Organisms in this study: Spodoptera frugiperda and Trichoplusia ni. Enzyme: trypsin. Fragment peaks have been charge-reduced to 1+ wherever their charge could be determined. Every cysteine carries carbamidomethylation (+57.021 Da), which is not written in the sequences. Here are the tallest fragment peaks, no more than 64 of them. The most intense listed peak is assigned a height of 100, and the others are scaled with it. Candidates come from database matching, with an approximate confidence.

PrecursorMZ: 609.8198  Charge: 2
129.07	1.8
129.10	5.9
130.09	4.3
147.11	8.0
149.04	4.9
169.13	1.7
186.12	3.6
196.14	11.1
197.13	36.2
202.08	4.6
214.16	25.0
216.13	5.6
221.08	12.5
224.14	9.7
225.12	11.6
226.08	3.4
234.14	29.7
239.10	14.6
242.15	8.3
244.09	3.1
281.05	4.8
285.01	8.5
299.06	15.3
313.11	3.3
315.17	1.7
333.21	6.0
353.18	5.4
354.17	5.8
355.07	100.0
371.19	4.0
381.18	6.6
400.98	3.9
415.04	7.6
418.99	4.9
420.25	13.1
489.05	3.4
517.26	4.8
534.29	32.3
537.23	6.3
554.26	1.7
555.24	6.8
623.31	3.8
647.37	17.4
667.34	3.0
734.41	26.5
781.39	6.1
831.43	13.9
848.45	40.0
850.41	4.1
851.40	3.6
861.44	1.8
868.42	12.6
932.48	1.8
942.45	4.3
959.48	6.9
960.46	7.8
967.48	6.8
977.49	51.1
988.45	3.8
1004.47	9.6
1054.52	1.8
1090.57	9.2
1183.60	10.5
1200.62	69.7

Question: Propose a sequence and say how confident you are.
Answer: QLENSINSVSK, probability 99%

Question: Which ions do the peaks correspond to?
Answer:
  129.10 y(1)-H2O
  130.09 y(1)-NH3
  147.11 y(1)
  202.08 internal NS
  214.16 a(2)
  216.13 y(2)-H2O
  224.14 b(2)-H2O
  225.12 b(2)-NH3
  226.08 internal EN-H2O
  234.14 y(2)
  242.15 b(2)
  244.09 internal EN
  315.17 internal NSI
  333.21 y(3)
  353.18 b(3)-H2O
  354.17 b(3)-NH3
  371.19 b(3)
  420.25 y(4)
  517.26 y(5)-NH3
  534.29 y(5)
  554.26 b(5)-H2O
  555.24 b(5)-NH3
  647.37 y(6)
  667.34 b(6)-H2O
  734.41 y(7)
  781.39 b(7)-H2O
  831.43 y(8)-NH3
  848.45 y(8)
  868.42 b(8)-H2O
  959.48 y(9)-H2O
  960.46 y(9)-NH3
  967.48 b(9)-H2O
  977.49 y(9)
  1054.52 b(10)-H2O
  1090.57 y(10)